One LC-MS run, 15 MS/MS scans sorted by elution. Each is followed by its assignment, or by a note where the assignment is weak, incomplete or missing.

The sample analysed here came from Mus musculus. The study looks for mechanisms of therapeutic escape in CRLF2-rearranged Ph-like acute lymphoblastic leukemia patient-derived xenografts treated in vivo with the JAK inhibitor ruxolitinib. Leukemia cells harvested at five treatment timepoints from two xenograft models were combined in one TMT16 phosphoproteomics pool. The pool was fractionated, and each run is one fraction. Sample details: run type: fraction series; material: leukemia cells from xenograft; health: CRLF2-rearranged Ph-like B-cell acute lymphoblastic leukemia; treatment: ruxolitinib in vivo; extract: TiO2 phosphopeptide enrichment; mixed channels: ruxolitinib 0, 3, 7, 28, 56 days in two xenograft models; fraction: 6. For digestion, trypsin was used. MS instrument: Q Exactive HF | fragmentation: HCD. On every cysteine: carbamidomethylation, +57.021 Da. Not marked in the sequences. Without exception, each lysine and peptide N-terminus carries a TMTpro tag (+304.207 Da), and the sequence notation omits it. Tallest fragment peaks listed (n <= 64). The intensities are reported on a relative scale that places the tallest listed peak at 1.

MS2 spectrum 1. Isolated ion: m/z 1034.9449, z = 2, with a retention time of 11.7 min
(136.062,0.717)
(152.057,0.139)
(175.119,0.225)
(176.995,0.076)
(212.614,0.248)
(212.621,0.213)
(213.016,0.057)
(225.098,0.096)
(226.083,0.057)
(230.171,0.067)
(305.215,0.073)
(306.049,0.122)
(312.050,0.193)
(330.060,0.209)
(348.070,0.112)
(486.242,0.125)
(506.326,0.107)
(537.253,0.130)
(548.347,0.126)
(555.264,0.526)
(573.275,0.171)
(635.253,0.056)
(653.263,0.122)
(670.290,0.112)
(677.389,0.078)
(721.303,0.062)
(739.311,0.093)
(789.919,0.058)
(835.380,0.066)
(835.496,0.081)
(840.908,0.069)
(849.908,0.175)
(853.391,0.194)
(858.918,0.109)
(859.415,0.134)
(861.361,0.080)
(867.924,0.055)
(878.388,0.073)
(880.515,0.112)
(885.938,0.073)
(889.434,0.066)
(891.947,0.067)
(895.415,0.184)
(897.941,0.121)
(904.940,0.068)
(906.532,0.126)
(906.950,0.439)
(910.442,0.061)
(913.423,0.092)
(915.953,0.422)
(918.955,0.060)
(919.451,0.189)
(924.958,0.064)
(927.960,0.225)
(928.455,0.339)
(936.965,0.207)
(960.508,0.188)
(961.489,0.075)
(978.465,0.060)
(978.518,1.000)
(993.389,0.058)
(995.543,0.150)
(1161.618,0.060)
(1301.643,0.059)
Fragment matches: y1 = 175.119, intact tag = 305.215, y4 = 486.242, b2 = 548.347, y5-H3PO4 = 555.264, y6-H3PO4 = 670.290, b3 = 677.389, b6-H2O = 960.508, b6-NH3 = 961.489, b6 = 978.518, y8-H3PO4 = 993.389
Ranked matches: {"SRESVDS[+79.9663]RDS[+79.9663]SHSR": "medium", "SRESVDS[+79.9663]RDSSHS[+79.9663]R": "very low", "SRESVDS[+79.9663]RDSS[+79.9663]HSR": "very low", "SRES[+79.9663]VDS[+79.9663]RDSSHSR": "very low"}
The fragments leave the site open.
Protein's organism: Mus musculus

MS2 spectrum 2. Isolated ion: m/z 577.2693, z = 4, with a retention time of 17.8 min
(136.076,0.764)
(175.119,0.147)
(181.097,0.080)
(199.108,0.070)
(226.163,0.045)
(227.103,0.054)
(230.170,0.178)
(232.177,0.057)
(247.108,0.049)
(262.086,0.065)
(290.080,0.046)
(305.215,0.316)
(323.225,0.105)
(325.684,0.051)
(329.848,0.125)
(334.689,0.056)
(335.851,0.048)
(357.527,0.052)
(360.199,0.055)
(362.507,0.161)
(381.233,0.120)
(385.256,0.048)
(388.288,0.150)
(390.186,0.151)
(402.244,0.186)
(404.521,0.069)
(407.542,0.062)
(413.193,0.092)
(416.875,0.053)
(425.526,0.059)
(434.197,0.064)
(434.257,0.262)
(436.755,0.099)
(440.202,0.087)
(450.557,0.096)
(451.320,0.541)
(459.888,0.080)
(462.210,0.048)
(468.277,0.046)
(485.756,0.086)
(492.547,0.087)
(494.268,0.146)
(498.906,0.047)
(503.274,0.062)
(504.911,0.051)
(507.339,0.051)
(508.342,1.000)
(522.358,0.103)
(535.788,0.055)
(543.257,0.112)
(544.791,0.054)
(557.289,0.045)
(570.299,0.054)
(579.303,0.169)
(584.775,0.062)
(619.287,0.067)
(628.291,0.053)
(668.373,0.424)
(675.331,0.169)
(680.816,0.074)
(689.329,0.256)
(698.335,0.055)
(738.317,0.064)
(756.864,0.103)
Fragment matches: Y immonium = 136.076, y1++ = 226.163, internal-TC = 262.086, internal-CE = 290.080, intact tag = 305.215, y3++ = 334.689, b6+++ = 362.507, b4++ = 402.244, b1 = 434.257, b5-H3PO4++ = 436.755, y1 = 451.320, b9+++ = 492.547, b6-H3PO4++ = 494.268, y2 = 508.342, b6++ = 543.257, b7-H3PO4++ = 544.791, b7-H2O++ = 584.775, y3 = 668.373, b9-H3PO4++ = 689.329, b9++ = 738.317
Ranked matches: {"EGRRS[+79.9663]DTCEYCGK": "high"}
Modified residues: phosphorylation on S5

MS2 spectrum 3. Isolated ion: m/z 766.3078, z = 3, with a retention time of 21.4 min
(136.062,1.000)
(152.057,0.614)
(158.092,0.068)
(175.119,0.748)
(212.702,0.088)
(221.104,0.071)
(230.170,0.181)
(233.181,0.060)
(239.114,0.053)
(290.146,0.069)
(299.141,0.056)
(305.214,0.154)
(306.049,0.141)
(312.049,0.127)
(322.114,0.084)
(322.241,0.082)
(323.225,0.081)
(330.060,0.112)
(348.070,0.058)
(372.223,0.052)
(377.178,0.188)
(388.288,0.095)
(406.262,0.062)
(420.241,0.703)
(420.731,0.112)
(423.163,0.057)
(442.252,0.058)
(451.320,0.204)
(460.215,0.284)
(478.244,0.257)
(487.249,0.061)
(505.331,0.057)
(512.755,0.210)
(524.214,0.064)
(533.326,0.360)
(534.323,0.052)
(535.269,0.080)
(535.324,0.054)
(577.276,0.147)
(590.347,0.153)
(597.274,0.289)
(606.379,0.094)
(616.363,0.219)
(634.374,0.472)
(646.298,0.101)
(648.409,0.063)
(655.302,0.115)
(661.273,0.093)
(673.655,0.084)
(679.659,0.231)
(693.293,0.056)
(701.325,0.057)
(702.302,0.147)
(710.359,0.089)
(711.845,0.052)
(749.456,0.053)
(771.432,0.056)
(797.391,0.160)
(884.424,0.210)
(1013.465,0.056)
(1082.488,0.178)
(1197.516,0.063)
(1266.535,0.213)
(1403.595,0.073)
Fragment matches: y1-NH3 = 158.092, y1 = 175.119, y2 = 290.146, intact tag = 305.214, y3 = 377.178, b1 = 420.241, b5-H3PO4++ = 420.731, y4-CH4SO = 460.215, b6-H3PO4++ = 478.244, a2 = 505.331, y4 = 524.214, b2 = 533.326, y5-CH4SO = 597.274, a3 = 606.379, b3-H2O = 616.363, b3 = 634.374, y5 = 661.273, y6-CH4SO = 710.359, b4 = 771.432
Ranked matches: {"DLTHS[+79.9663]DSESS[+79.9663]LHM[+15.9949]SDR": "low", "DLTHS[+79.9663]DSES[+79.9663]SLHM[+15.9949]SDR": "very low", "DLTHS[+79.9663]DS[+79.9663]ESSLHM[+15.9949]SDR": "very low"}
The fragments leave the site open.
Protein's organism: Mus musculus

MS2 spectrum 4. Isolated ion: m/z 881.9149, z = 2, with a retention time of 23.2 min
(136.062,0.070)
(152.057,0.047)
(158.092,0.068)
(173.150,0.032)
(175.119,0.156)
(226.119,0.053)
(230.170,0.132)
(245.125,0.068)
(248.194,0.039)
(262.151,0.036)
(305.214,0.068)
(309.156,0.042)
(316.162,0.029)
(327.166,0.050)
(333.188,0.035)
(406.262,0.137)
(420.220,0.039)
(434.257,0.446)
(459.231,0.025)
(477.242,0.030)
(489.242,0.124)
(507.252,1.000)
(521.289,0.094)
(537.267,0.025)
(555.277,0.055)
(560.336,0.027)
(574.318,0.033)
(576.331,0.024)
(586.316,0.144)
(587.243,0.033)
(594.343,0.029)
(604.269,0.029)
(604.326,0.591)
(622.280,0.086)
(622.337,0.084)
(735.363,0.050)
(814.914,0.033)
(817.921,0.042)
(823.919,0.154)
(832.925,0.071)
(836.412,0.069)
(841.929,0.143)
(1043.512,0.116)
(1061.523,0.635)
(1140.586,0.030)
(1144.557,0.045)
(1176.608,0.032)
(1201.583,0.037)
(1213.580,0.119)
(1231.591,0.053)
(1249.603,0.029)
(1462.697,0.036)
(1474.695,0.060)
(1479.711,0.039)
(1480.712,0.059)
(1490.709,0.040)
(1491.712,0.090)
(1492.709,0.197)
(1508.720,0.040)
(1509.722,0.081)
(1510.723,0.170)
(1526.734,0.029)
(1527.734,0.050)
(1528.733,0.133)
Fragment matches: y1-NH3 = 158.092, y1 = 175.119, internal-PQ = 226.119, y2-NH3 = 245.125, y2 = 262.151, intact tag = 305.214, internal-PQT-H2O = 309.156, y3-NH3 = 316.162, internal-PQT = 327.166, y3 = 333.188, a1 = 406.262, y4 = 420.220, b1 = 434.257, y5-H2O = 489.242, y5 = 507.252, b2 = 521.289, internal-PQTLD = 555.277, y6-H2O = 604.269, b3-H3PO4 = 604.326, y6 = 622.280, y7 = 735.363, precursor-H3PO4++ = 832.925, y8 = 836.412, y10-H2O = 1043.512, y10 = 1061.523, y11-H3PO4 = 1144.557, y12-H3PO4 = 1231.591
Ranked matches: {"EST[+79.9663]PQTLDSSASR": "high"}
Modified residues: phosphorylation on T3 | Protein's organism: Mus musculus

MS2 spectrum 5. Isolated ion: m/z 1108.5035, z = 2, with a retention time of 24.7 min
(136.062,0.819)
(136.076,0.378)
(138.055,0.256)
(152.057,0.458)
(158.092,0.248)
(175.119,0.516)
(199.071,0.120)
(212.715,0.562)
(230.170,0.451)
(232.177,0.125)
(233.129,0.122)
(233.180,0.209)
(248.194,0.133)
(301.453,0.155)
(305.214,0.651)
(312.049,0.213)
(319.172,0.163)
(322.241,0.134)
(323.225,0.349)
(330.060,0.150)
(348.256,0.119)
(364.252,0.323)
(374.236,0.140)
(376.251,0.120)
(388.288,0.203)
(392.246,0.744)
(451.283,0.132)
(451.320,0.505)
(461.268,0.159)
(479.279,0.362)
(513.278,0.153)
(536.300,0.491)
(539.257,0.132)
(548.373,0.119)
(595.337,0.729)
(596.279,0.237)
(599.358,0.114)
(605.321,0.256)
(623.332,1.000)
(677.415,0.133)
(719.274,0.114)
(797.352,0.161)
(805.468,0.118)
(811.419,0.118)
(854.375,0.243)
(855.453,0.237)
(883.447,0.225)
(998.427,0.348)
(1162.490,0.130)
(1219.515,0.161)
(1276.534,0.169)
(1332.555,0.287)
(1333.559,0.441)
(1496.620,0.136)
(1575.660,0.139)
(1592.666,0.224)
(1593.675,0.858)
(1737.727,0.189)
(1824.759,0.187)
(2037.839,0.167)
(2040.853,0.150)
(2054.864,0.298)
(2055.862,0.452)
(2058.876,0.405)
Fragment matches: none made
Ranked matches: no reliable match

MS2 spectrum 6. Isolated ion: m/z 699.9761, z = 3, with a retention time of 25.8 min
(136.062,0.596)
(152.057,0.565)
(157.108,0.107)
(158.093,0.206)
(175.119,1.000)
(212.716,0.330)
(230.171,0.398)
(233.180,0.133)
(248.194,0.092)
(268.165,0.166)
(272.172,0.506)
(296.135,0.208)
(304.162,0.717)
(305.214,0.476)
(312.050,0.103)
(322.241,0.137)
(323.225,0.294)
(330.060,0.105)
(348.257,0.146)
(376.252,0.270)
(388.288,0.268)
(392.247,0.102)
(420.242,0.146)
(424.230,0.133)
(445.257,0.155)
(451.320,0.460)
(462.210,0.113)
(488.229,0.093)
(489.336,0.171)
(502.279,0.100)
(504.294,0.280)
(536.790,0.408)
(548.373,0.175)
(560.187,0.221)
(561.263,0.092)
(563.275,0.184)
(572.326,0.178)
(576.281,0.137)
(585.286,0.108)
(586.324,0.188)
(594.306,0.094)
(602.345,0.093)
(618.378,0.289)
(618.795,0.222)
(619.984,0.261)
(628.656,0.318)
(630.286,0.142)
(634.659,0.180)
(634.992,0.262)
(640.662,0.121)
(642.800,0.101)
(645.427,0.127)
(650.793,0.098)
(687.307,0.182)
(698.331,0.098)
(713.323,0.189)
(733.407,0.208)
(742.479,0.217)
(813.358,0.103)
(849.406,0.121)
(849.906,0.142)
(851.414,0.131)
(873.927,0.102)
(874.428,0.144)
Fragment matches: y1-H2O = 157.108, y1-NH3 = 158.093, y1 = 175.119, y2 = 304.162, intact tag = 305.214, a1 = 348.257, b1 = 376.252, b5++ = 445.257, b2 = 489.336, b6++ = 502.279, b7-H3PO4++ = 536.790, y4 = 561.263, b8-H3PO4++ = 586.324, b3 = 618.378, y5-H3PO4 = 630.286, b4 = 733.407
Ranked matches: {"ALEDRNS[+79.9663]VTS[+79.9663]QEER": "fairly high"}
Modified residues: phosphorylation on S7 and phosphorylation on S10 | Protein's organism: Mus musculus

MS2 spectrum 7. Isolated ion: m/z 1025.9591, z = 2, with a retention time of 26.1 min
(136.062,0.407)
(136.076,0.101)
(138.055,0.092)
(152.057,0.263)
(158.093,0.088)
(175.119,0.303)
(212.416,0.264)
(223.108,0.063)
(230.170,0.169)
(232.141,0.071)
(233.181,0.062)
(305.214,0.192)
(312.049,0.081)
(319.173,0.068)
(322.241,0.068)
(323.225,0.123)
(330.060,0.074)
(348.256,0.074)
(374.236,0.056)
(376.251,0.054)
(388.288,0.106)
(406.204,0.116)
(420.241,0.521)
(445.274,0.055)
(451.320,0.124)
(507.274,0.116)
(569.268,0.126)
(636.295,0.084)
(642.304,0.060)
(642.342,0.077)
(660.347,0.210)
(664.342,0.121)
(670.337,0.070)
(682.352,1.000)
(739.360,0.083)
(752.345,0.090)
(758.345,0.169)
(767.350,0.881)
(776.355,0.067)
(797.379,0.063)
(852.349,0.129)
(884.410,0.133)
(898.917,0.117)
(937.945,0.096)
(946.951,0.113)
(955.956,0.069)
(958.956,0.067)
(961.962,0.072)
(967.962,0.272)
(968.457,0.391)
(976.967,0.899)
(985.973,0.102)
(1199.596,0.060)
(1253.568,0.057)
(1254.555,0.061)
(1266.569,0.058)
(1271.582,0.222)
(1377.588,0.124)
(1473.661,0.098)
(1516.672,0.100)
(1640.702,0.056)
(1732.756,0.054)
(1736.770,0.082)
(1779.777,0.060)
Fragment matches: Y immonium = 136.076, y1-NH3 = 158.093, y1 = 175.119, y2 = 232.141, intact tag = 305.214, y3 = 319.173, y4 = 406.204, b1 = 420.241, b2 = 507.274, y5 = 569.268, b9-H3PO4++ = 636.295, y12-H3PO4++ = 642.304, a3 = 642.342, y6-H2O = 664.342, b3 = 670.337, y6 = 682.352, b4-H3PO4 = 739.360, y14-H3PO4++ = 767.350, y7 = 797.379, y8 = 884.410, precursor-H3PO4++ = 976.967, b9-H3PO4 = 1271.582
Ranked matches: {"DSYS[+79.9663]SSRSDLYSSGR": "very low", "DSYSS[+79.9663]SRSDLYSSGR": "very low", "DSYSSS[+79.9663]RSDLYSSGR": "very low"}
The fragments leave the site open.

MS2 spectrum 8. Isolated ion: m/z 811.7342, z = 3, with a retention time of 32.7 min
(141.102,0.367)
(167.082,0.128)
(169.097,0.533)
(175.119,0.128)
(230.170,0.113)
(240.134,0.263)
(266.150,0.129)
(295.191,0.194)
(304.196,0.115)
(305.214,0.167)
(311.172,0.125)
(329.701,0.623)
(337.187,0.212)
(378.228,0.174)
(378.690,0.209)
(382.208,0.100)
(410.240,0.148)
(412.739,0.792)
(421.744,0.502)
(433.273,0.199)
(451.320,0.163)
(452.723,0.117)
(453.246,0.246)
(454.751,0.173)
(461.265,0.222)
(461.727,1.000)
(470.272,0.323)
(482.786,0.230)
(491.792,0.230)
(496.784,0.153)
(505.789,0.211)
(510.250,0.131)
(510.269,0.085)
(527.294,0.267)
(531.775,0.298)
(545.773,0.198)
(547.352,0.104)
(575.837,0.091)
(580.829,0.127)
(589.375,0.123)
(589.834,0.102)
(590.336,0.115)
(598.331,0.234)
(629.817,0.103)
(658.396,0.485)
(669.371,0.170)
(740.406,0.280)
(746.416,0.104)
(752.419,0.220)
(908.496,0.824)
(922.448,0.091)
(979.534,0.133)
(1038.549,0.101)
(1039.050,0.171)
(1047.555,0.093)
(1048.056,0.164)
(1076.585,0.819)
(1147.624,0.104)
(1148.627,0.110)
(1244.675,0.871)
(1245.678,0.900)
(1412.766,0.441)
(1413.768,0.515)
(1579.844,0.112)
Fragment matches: none made
Ranked matches: no confident match

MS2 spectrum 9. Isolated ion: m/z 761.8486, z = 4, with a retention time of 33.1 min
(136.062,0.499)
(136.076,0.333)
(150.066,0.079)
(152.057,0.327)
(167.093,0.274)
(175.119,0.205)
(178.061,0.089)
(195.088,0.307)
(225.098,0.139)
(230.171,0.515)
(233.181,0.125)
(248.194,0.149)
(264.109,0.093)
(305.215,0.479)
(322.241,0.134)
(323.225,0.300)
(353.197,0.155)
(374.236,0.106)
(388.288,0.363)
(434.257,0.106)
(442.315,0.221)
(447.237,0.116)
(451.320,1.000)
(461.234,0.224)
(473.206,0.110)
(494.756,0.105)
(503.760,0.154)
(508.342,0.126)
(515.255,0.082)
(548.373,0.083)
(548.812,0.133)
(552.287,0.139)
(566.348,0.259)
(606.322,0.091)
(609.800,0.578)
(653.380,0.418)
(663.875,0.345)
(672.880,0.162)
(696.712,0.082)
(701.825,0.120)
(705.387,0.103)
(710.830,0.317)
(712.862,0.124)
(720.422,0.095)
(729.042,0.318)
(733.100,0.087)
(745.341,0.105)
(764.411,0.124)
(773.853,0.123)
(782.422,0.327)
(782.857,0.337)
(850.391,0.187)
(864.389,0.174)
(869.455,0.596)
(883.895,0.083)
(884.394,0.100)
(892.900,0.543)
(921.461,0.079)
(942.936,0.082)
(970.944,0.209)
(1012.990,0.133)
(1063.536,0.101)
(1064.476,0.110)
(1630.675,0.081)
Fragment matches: Y immonium = 136.076, internal-GH-CO = 167.093, internal-GH = 195.088, internal-HS = 225.098, intact tag = 305.215, b3++ = 353.197, b1 = 434.257, y1 = 451.320, b5++ = 461.234, y6-H2O++ = 494.756, y6++ = 503.760, b7-H3PO4++ = 552.287, y2 = 566.348, b8-H3PO4++ = 609.800, y3 = 653.380, b3 = 705.387, b10-H3PO4++ = 710.830, y4-H2O = 764.411, y4 = 782.422, b12-H3PO4++ = 782.857, b13-H3PO4++ = 864.389, y5 = 869.455, b14-H3PO4++ = 892.900, b5 = 921.461, b16-H3PO4++ = 970.944, y7 = 1063.536
Ranked matches: {"ERDSELS[+79.9663]DSDSGYGVGHSESDK": "high"}
Modified residues: phosphorylation on S7 | Protein's organism: Mus musculus

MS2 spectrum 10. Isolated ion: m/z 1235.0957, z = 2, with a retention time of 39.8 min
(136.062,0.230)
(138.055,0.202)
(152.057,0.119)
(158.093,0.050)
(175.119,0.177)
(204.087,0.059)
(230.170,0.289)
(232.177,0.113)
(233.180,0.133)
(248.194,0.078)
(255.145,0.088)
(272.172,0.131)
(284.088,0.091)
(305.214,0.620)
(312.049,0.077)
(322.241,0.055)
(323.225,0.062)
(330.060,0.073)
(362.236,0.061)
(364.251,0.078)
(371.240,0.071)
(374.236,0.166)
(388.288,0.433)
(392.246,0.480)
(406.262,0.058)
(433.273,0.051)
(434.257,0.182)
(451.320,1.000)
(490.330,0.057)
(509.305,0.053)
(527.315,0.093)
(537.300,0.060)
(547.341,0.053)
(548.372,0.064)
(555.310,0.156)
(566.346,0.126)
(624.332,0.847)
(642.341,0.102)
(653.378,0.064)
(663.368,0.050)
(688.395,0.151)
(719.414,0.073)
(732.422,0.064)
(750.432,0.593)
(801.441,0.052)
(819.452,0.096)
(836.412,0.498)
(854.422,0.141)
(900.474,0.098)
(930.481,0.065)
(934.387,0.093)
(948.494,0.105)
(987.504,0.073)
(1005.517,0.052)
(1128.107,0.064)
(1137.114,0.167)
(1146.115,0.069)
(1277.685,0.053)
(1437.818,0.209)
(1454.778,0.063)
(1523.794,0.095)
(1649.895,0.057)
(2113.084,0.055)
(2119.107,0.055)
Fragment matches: intact tag = 305.214, a1 = 364.251, b1 = 392.246, y1 = 451.320, internal-GK = 490.330, a2 = 527.315, b2-H2O = 537.300, b2 = 555.310, y2 = 566.346, b3-H3PO4 = 624.332, y3 = 653.378, b7-H3PO4++ = 663.368, y8-H3PO4++ = 719.414, y4-H2O = 732.422, y4 = 750.432, y5-H3PO4 = 819.452, b5-H3PO4 = 836.412, b5 = 934.387, y6-H3PO4 = 948.494, y8-H3PO4 = 1437.818, b8-H3PO4 = 1454.778, y10-H3PO4 = 1649.895
Ranked matches: {"SYS[+79.9663]PDGKES[+79.9663]PSDK": "high"}
Modified residues: phosphorylation on S3 and phosphorylation on S9

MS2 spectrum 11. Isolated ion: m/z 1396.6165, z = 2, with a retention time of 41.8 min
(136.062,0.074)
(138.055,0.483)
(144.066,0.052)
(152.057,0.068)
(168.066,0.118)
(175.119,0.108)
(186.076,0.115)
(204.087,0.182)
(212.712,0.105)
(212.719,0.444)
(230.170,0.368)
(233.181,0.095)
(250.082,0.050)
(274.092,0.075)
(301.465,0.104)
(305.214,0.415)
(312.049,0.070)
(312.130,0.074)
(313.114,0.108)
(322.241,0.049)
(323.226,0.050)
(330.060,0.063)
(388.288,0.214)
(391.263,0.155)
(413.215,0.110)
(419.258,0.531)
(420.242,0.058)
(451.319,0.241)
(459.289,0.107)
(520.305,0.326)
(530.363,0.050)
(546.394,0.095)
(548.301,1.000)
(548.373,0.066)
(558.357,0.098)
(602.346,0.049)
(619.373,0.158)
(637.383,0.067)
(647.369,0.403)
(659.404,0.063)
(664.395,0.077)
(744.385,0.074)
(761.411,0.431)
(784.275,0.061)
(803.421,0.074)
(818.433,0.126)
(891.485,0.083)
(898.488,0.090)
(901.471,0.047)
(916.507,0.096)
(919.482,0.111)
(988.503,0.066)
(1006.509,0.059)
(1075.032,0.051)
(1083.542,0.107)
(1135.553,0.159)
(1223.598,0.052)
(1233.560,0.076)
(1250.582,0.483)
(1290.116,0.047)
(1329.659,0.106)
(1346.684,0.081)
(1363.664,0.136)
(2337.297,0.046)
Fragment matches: intact tag = 305.214, a1 = 391.263, b1 = 419.258, a2 = 520.305, internal-IK = 546.394, b2 = 548.301, a3 = 619.373, b3 = 647.369, b4-NH3 = 744.385, b4 = 761.411, b5 = 818.433, a6 = 891.485, b11++ = 898.488, b6-H2O = 901.471, b6 = 919.482, b7-H2O = 988.503, b7 = 1006.509, b15-H3PO4++ = 1083.542, b8 = 1135.553, b9-NH3 = 1233.560, b9 = 1250.582, b10 = 1363.664
Ranked matches: {"NEVNGTSEDIKS[+79.9663]EGDTQS[+79.9663]N": "medium", "NEVNGTSEDIKS[+79.9663]EGDT[+79.9663]QSN": "very low", "NEVNGTSEDIKSEGDT[+79.9663]QS[+79.9663]N": "very low"}
The fragments leave the site open.
Protein's organism: Mus musculus

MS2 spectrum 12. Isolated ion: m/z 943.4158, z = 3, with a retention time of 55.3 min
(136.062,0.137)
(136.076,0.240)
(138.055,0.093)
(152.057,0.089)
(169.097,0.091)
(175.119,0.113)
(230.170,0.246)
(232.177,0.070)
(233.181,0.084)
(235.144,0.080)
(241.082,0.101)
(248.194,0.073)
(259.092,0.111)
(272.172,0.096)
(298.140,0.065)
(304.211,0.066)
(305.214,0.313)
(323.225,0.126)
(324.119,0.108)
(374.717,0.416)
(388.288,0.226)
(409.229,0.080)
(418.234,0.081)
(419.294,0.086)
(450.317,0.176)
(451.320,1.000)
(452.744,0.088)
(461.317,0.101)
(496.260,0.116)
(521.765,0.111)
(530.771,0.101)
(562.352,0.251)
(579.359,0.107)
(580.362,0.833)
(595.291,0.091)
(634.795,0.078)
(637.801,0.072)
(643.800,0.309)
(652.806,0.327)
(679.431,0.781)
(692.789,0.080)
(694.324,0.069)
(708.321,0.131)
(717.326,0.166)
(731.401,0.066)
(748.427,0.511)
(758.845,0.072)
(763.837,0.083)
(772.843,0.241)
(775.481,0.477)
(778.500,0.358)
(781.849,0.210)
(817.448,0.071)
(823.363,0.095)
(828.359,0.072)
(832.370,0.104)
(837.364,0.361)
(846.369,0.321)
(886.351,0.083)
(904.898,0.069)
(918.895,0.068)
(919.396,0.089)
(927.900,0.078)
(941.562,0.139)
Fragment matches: Y immonium = 136.076, internal-EE-H2O = 241.082, internal-EE = 259.092, intact tag = 305.214, b4++ = 374.717, b5-H2O++ = 409.229, b5++ = 418.234, y1 = 451.320, b6-H3PO4++ = 452.744, b1 = 461.317, b7-H3PO4++ = 496.260, y2-H2O = 562.352, y2 = 580.362, y3 = 679.431, b4-NH3 = 731.401, b4 = 748.427, y4 = 778.500, b5-H2O = 817.448, y12-H2O++ = 904.898, y5 = 941.562
Ranked matches: {"RTADSS[+79.9663]SS[+79.9663]EDEEEYVVEK": "low", "RTADS[+79.9663]SSS[+79.9663]EDEEEYVVEK": "very low", "RTADSSS[+79.9663]S[+79.9663]EDEEEYVVEK": "very low", "RTADSS[+79.9663]S[+79.9663]SEDEEEYVVEK": "very low"}
The fragments leave the site open.
Protein's organism: Mus musculus

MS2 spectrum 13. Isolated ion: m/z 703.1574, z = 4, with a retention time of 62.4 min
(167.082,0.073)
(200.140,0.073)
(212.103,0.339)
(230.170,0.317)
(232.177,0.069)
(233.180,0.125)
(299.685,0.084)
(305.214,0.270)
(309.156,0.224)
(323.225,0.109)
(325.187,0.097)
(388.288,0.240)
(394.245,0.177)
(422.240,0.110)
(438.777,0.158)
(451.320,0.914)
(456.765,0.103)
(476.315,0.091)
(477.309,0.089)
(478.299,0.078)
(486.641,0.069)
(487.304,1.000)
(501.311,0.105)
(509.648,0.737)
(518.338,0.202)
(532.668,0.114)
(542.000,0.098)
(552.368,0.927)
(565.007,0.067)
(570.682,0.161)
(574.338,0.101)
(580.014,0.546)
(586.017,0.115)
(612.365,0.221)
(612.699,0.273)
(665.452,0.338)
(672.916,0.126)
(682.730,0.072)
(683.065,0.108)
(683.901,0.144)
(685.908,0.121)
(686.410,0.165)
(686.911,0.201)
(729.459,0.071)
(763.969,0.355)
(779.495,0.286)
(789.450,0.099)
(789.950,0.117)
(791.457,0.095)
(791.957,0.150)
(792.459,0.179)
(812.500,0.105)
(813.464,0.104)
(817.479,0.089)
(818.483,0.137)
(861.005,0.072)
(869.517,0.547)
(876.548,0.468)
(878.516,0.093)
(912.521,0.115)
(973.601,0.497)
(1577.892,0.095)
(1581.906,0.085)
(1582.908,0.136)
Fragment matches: none made
Ranked matches: no confident match

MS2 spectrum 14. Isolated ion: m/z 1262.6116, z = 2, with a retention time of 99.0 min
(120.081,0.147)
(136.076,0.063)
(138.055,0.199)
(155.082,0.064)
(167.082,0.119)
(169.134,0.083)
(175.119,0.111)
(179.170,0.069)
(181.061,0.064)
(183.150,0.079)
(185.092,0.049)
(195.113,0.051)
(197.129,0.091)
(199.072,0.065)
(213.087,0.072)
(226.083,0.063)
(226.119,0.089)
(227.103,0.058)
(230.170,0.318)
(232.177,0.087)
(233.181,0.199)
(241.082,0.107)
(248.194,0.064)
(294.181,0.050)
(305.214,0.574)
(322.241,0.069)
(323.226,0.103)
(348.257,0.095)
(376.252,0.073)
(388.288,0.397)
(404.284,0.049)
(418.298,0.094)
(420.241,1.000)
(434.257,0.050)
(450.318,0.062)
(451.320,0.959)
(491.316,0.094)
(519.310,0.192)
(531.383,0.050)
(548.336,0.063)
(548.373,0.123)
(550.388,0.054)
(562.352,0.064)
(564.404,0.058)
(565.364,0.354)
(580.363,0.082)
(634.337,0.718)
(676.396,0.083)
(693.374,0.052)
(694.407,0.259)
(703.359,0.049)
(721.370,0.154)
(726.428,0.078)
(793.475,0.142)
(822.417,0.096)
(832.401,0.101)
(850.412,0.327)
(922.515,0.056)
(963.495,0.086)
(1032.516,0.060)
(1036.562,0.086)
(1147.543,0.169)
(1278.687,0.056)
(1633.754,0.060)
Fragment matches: intact tag = 305.214, b1 = 420.241, y1 = 451.320, a2 = 491.316, b2 = 519.310, y2-NH3 = 548.336, y2 = 565.364, b3 = 634.337, y3-H2O = 676.396, a4 = 693.374, y3 = 694.407, b4-H2O = 703.359, b4 = 721.370, a5 = 822.417, b5-H2O = 832.401, b5 = 850.412, b6 = 963.495, b7-H3PO4 = 1032.516, b8-H3PO4 = 1147.543
Ranked matches: {"DVDSEIS[+79.9663]DLETEIENK": "fairly high", "DVDSEISDLET[+79.9663]EIENK": "very low"}
The fragments leave the site open.
Modified residues: phosphorylation on S7 | Protein's organism: Mus musculus

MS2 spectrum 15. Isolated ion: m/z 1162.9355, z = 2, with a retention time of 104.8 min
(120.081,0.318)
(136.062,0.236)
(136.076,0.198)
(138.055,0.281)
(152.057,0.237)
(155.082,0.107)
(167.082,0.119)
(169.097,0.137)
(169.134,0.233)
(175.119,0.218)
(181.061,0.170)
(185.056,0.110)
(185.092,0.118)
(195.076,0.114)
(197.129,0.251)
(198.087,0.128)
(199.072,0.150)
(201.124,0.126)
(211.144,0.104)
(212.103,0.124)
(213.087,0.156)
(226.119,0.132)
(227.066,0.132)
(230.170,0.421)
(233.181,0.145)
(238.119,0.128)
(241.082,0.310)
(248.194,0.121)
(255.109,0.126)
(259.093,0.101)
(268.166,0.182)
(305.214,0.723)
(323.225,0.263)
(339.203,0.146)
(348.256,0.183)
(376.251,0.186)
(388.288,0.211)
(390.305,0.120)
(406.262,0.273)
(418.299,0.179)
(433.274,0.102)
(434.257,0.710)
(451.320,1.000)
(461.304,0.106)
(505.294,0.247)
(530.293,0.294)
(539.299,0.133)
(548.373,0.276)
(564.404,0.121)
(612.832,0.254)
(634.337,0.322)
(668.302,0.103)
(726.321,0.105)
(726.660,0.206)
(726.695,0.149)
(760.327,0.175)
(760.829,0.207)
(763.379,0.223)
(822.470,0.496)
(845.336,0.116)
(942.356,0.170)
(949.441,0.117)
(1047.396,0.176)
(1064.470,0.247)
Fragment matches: none made
Ranked matches: none found